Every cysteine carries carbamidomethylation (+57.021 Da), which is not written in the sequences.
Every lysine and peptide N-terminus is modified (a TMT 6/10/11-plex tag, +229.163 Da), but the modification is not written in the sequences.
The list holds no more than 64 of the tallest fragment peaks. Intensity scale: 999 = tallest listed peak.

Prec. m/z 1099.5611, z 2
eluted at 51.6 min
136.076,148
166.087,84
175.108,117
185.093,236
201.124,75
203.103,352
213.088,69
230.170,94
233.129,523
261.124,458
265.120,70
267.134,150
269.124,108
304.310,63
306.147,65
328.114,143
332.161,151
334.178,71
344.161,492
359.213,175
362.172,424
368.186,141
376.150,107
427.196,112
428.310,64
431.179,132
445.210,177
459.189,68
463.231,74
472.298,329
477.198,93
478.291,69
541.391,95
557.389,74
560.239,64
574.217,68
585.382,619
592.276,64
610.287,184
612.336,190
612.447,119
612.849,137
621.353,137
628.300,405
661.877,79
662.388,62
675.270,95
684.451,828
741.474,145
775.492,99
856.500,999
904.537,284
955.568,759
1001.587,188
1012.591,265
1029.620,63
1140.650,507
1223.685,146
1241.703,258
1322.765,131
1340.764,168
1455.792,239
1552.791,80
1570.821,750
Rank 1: EILVGDVGQTVDDPYTTF (99%)
PTMs: only the fixed ones
Error: +3.8 ppm
Share of listed intensity explained: 79%
Backbone bonds with an ion: 16 of 17
Residues whose order the peaks leave open: P14-Y15
Ions assigned: {"imm Y": 136.076, "y(1)": 166.087, "TT-CO internal": 175.108, "DP-CO internal": 185.093, "TV internal": 201.124, "TT internal": 203.103, "DP internal": 213.088, "tag ion": 230.170, "PY-CO internal": 233.129, "PY internal": 261.124, "YT internal": 265.120, "y(2)": 267.134, "DDP internal": 328.114, "PYT-H2O internal": 344.161, "b(1)": 359.213, "PYT internal": 362.172, "y(3)": 368.186, "DPY internal": 376.150, "TVDD internal": 431.179, "b(2)": 472.298, "DPYT internal": 477.198, "a(3)": 557.389, "b(3)": 585.382, "y(5)-H2O": 610.287, "y(5)": 628.300, "b(4)": 684.451, "b(5)": 741.474, "b(6)": 856.500, "b(7)": 955.568, "b(8)": 1012.591, "b(9)": 1140.650, "b(10)-H2O": 1223.685, "b(10)": 1241.703, "b(11)-H2O": 1322.765, "b(11)": 1340.764, "b(12)": 1455.792, "b(13)": 1570.821}

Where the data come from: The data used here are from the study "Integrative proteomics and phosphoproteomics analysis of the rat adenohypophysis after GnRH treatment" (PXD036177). Sampled organism(s): Rattus norvegicus. Recorded for this sample: material: adenohypophysis; multiplexed conditions: negative control and GnRH (gonadorelin) treated. Protease: trypsin. Mass spectrometer Q Exactive HF, fragmentation HCD.